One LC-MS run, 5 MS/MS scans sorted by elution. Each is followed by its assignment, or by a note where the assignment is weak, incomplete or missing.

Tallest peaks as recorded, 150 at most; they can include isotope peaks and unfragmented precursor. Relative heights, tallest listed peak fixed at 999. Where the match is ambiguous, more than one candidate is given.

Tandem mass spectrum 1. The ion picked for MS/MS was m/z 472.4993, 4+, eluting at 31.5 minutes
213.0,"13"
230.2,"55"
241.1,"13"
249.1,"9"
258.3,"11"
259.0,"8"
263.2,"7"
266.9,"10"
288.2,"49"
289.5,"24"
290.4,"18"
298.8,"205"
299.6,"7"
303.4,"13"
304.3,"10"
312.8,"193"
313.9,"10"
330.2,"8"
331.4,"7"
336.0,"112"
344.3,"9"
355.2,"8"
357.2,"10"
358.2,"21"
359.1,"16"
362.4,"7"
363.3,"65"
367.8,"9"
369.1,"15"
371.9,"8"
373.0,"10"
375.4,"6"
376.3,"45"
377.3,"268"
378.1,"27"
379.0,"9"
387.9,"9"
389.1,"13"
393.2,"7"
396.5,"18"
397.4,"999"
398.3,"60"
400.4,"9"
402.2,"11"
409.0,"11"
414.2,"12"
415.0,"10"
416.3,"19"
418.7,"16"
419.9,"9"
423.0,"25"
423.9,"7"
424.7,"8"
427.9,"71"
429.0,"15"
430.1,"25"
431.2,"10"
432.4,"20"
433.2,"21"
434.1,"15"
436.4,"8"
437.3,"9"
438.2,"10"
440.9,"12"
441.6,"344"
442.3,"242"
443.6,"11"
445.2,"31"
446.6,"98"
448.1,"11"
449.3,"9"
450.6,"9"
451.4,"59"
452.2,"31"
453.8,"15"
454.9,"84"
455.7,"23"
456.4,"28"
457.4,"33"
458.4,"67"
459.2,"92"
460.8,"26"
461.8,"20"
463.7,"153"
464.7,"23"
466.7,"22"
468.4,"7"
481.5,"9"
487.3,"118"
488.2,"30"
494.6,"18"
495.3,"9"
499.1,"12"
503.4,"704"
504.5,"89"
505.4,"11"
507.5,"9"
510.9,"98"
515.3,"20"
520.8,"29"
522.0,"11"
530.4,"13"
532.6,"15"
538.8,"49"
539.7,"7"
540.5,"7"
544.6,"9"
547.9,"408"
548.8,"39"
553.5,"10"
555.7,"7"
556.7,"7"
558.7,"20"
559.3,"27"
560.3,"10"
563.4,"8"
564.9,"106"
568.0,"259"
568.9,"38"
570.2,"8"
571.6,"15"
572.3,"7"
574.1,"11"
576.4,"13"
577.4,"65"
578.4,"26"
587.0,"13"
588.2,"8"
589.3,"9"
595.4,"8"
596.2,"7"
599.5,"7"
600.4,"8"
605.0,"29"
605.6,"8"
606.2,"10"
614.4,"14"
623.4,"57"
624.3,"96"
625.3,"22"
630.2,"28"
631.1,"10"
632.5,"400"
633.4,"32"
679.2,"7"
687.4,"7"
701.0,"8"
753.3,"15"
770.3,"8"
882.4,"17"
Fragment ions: 312.8 = b3 2+, 336.0 = y7 3+, 358.2 = b1, 376.3 = y1, 377.3 = b4 2+, 397.4 = y5 2+, 441.6 = b5 2+, 454.9 = y6 2+, 459.2 = a2, 487.3 = b2, 488.2 = b2 M+1, 503.4 = y7 2+, 510.9 = y11 3+, 547.9 = b7 2+, 568.0 = y8 2+, 605.0 = b9 2+, 624.3 = b3, 625.3 = b3 M+1, 632.5 = y9 2+
First choice: (+229.16)-QEHEEPDGGFRK(+229.16) 99%
Observed mass: 1885.968 Da

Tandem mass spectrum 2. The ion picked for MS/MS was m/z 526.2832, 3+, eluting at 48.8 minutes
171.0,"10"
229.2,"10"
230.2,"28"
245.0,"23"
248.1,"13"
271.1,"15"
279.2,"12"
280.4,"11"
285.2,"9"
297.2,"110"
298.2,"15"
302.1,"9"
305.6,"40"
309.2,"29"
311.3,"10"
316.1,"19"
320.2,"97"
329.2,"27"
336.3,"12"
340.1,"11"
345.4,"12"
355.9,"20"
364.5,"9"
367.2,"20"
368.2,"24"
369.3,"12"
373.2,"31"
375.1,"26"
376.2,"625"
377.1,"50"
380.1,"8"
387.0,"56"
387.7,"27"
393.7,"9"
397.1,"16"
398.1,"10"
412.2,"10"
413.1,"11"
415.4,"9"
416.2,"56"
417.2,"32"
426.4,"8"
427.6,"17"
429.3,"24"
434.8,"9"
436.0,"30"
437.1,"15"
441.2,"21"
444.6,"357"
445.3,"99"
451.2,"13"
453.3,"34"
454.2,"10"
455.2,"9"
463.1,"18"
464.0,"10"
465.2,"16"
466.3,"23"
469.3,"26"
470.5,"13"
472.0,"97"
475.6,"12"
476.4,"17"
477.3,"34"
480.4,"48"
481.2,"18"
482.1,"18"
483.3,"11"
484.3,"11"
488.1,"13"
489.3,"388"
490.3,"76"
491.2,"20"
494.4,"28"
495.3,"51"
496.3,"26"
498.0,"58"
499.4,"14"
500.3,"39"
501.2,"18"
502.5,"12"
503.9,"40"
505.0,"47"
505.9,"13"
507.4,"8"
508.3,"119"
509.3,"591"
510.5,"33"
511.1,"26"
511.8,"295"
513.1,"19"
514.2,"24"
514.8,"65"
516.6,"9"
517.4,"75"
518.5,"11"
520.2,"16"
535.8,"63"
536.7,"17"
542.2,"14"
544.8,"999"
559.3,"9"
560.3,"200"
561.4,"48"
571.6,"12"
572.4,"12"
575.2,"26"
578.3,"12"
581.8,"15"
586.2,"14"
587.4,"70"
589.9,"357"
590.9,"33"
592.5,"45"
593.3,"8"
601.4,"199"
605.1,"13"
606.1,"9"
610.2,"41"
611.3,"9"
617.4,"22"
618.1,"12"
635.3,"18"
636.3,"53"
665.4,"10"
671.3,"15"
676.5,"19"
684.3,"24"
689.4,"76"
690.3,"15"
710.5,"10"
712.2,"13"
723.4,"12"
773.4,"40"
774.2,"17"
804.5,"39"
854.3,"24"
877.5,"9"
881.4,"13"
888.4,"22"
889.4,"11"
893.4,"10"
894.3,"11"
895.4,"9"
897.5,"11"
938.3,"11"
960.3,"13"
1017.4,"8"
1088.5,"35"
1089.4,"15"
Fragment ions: 376.2 = y1, 377.1 = y1 M+1, 444.6 = b5 2+, 489.3 = y2, 490.3 = y2 M+1, 509.3 = b6 2+, 544.8 = b7 2+, 560.3 = y3, 561.4 = y3 M+1, 601.4 = b8 2+, 610.2 = b3, 611.3 = b3 M+1, 689.4 = y4, 690.3 = y4 M+1, 773.4 = b4, 774.2 = b4 M+1, 804.5 = y5, 888.4 = b5, 889.4 = b5 M+1, 1088.5 = b7, 1089.4 = b7 M+1
First choice: (+229.16)-HENYDEALK(+229.16) 99%
Observed mass: 1575.828 Da

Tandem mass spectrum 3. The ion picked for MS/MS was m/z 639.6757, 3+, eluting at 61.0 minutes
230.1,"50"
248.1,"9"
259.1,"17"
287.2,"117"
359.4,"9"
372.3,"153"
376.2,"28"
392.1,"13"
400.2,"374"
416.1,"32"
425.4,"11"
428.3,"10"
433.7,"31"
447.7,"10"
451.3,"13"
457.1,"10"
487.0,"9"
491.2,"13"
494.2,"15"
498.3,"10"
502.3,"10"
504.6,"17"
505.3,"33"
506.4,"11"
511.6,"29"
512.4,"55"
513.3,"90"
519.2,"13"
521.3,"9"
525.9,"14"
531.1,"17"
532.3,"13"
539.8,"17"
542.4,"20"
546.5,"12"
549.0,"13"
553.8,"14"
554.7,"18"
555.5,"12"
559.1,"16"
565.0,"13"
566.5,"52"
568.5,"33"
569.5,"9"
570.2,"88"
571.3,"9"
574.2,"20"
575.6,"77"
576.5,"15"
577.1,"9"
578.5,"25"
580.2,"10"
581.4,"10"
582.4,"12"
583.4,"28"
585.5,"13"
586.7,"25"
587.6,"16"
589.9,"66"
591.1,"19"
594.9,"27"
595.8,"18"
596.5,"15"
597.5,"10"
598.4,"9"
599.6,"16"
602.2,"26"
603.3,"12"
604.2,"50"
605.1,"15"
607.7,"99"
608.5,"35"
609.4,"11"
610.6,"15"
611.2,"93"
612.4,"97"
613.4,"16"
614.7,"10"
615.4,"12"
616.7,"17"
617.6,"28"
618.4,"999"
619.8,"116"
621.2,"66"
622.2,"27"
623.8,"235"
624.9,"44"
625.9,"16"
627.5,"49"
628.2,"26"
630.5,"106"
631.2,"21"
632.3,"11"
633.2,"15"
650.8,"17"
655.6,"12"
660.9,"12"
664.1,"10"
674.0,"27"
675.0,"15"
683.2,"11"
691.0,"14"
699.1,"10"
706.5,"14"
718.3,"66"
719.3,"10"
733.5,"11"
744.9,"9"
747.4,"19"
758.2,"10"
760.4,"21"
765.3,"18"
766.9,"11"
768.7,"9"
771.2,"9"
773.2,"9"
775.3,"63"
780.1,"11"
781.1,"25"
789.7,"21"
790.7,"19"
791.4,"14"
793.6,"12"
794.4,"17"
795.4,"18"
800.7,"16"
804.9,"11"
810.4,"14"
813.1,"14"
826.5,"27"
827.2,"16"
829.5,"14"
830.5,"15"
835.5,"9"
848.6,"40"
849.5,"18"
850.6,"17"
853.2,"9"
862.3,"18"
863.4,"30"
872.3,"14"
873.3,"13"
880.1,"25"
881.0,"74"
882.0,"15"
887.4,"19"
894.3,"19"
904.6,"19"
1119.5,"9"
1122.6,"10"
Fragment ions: 376.2 = y1, 505.3 = y2, 506.4 = y2 M+1, 618.4 = y3
First choice: (+229.16)-EREHLEM(+15.99)ELEK(+229.16) 80%
Observed mass: 1916.005 Da

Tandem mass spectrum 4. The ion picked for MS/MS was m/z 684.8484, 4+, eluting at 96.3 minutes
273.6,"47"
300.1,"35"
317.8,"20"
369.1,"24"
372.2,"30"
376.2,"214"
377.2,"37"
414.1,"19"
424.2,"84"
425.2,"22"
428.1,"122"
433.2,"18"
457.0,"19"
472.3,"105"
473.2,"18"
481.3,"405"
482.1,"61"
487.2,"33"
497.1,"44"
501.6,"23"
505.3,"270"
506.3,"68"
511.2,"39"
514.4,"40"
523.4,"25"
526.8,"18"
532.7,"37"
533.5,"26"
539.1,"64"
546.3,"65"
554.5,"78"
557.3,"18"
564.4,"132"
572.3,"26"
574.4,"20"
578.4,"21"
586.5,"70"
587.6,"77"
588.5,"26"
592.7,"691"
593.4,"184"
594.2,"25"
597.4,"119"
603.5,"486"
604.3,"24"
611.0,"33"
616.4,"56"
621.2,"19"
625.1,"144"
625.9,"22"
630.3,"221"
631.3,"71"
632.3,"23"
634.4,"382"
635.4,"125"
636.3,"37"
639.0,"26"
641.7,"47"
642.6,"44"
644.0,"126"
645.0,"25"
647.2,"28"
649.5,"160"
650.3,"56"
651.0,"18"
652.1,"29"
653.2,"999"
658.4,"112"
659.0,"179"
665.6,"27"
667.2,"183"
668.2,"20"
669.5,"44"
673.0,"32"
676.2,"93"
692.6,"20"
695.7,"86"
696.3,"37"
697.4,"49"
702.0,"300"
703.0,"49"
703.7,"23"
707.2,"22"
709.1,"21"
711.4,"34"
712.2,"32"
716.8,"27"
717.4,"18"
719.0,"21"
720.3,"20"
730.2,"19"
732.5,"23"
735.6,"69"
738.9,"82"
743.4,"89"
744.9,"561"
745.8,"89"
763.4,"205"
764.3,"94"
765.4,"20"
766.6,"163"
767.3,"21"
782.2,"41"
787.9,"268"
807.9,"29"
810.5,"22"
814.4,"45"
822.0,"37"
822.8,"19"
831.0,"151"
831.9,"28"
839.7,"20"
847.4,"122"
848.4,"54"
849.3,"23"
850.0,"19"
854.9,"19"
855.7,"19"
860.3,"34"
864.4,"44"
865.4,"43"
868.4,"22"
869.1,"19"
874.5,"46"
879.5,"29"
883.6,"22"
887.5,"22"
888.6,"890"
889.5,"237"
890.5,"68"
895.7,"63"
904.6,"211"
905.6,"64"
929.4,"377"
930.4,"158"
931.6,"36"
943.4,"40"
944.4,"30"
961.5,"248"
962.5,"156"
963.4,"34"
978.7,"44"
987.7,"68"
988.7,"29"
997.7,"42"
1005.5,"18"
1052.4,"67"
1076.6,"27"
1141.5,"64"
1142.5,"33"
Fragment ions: 376.2 = y1, 377.2 = y1 M+1, 481.3 = y6 2+, 505.3 = y2, 506.3 = y2 M+1, 592.7 = b14 3+, 603.5 = y13 3+ or y8 2+, 625.1 = b15 3+, 630.3 = b4, 631.3 = b4 M+1, 634.4 = y3, 635.4 = y3 M+1, 649.5 = b10 2+, 702.0 = b17 3+, 743.4 = b5, 744.9 = b18 3+, 763.4 = y4, 764.3 = y4 M+1, 766.6 = b12 2+, 787.9 = b19 3+, 814.4 = b6, 831.0 = b13 2+, 864.4 = y5, 888.6 = b14 2+, 904.6 = y13 2+, 929.4 = b7, 930.4 = b7 M+1, 961.5 = y6, 962.5 = y6 M+1, 1076.6 = y7, 1141.5 = b9, 1142.5 = b9 M+1
First choice: (+229.16)-LASELADPDRPHEDPTEEEK(+229.16) 99%
Observed mass: 2735.364 Da

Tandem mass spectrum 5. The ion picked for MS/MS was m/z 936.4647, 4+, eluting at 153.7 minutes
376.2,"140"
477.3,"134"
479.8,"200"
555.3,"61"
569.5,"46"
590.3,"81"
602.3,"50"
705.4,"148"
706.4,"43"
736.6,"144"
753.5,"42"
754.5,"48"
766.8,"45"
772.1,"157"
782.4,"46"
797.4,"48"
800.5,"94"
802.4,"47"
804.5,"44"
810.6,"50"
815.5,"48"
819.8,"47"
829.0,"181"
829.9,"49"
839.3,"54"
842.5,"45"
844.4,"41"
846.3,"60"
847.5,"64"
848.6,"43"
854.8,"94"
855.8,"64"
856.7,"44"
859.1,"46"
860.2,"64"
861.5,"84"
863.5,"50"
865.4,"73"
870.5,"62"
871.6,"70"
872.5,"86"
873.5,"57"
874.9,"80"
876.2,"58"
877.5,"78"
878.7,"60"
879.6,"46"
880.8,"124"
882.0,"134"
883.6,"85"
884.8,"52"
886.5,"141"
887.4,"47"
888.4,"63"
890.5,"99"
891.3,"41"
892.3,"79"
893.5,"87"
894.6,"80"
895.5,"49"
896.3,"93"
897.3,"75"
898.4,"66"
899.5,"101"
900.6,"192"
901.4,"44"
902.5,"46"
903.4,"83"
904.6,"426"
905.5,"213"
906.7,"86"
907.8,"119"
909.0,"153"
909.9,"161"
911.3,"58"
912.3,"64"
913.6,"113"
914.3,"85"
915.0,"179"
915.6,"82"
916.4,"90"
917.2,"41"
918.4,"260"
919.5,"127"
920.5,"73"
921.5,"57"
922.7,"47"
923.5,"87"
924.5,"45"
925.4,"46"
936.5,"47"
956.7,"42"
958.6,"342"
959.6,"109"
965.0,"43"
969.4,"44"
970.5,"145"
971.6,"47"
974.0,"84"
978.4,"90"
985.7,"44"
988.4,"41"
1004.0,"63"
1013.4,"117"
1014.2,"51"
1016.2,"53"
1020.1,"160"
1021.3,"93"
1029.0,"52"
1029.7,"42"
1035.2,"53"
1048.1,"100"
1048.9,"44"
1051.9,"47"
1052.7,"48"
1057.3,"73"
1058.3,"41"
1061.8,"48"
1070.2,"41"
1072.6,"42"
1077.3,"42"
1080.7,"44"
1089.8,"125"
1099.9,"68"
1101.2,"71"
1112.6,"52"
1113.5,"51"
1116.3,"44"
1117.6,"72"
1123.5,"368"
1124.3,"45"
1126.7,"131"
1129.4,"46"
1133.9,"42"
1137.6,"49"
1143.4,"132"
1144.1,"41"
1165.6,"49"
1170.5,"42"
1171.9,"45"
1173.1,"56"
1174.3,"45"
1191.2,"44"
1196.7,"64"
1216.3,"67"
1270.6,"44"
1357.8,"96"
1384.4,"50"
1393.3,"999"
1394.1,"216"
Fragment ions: 376.2 = y1, 477.3 = y2, 479.8 = y7 2+, 590.3 = y3, 705.4 = y4, 706.4 = y4 M+1, 736.6 = b10 2+, 772.1 = b11 2+, 800.5 = b12 2+, 804.5 = y5, 829.0 = b13 2+, 861.5 = y6, 958.6 = y7, 959.6 = y7 M+1, 970.5 = b16 2+, 1020.1 = b17 2+, 1029.7 = y8, 1126.7 = b19 2+, 1196.7 = b8, 1357.8 = b23 2+, 1393.3 = b24 2+
First choice: (+229.16)-NHEEELQSFQAGGPGEVNVEM(+15.99)DAAPGVDLTK(+229.16) 99%
Observed mass: 3741.830 Da

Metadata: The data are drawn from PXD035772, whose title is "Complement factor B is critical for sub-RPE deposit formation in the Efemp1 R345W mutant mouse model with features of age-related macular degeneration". Species sampled: Mus musculus. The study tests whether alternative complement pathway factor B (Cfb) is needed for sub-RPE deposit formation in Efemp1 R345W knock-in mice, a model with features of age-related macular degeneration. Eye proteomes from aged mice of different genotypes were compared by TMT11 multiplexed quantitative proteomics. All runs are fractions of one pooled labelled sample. Enzymatic digestion was performed using trypsin. These are CID spectra acquired on Orbitrap Fusion Lumos. Fragment m/z values are accurate only to about 0.5.